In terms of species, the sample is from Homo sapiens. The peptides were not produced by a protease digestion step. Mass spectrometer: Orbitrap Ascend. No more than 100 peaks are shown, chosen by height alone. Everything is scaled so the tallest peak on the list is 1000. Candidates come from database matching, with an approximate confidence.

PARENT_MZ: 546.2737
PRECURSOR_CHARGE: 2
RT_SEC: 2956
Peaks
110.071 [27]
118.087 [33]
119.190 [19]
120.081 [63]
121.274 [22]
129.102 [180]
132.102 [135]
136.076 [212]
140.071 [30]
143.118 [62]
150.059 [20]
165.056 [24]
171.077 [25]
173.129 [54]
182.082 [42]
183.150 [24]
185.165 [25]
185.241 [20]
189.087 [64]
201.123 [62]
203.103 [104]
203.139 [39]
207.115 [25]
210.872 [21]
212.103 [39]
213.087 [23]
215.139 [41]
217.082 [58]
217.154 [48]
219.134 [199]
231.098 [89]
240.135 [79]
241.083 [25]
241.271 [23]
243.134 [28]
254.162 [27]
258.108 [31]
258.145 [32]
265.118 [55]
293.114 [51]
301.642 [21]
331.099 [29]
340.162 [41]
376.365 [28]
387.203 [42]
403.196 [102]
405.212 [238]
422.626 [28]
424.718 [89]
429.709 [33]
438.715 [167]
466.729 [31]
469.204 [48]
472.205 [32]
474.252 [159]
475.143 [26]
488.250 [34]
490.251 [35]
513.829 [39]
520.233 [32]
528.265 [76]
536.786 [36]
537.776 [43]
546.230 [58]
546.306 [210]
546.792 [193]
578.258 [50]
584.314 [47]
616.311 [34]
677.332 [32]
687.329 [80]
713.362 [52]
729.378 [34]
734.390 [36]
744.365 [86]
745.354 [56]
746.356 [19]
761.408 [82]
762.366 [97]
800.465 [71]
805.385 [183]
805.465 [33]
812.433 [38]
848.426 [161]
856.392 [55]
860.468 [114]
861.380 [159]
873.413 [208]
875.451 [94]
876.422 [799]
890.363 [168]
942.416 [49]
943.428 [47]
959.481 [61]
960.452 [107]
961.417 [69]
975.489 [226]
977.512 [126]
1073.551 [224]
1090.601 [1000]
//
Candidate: KEFPNQESL
ID confidence: 99%
Chemical formula: C48H74N12O17; Calculated mass: 1090.5295 Da; Precursor mass error: +3.1 ppm; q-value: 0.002; Organism: Homo sapiens; Observed mass: 1090.533 Da; Order not fixed by the main ion series: K1-E2, P4-N5
Peak identities:
120.081  imm. F
132.102  y1
201.123  y2-H2O
219.134  y2
240.135  b2-H2O
258.145  b2
387.203  b3-H2O
405.212  b3
472.205  b8-NH3 2+
616.311  b5
687.329  y6
744.365  b6
856.392  b7-NH3
873.413  b7
942.416  b8-H2O
960.452  b8
Probable second peptide in the scan: YEERVQAVV [z=2] - y1 118.087, y2 217.154, b2 293.114, b4 578.258, y7 800.465, b6 805.385, b7 876.422, b8 975.489